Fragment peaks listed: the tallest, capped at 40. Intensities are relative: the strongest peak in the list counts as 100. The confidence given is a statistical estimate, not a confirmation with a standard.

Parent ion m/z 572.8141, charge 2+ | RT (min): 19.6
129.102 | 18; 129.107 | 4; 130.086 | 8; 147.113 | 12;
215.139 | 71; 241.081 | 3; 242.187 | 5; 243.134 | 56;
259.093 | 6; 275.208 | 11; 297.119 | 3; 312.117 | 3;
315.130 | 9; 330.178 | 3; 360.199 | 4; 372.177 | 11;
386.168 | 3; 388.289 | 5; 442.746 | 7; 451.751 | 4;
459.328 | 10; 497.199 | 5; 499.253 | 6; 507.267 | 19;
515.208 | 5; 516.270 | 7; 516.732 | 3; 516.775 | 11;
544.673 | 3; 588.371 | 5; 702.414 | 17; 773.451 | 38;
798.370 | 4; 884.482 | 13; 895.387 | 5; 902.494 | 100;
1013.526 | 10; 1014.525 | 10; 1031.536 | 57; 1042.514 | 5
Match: IEEANEALKK (high)
Mods: none
Calculated monoisotopic mass: 1143.6136 Da
Precursor mass error: +0.1 ppm
Matched intensity: 89%
Bonds covered: 9 of 9
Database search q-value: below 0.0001
Protein: Small ribosomal subunit protein uS2 (rpsB, A5FJG9)
Position in protein: 51-60
Observed mass: 1143.614 Da
Marked peaks: 147.113: y1, 275.208: y2, 388.289: y3, 459.328: y4, 588.371: y5, 702.414: y6, 773.451: y7, 902.494: y8, 451.751: y8^2, 1031.536: y9, 516.270: y9^2, 243.134: b2, 372.177: b3, 129.102: y1-H2O, 130.086: y1-NH3, 884.482: y8-H2O, 442.746: y8-H2O^2, 1013.526: y9-H2O, 507.267: y9-H2O^2, 215.139: a2, 241.081: int. EE-H2O, 242.187: int. LK, 259.093: int. EE, 297.119: int. EAN-H2O, 315.130: int. EAN, 386.168: int. ANEA, 1014.525: y9-H2O iso1

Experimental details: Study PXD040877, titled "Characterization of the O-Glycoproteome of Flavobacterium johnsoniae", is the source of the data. The biological material was derived from Flavobacterium johnsoniae UW101. Sample details: strain: UW101; extract: SDS-PAGE gel bands, trypsin digest. Digestion was done with trypsin. Measured on Orbitrap Fusion Lumos.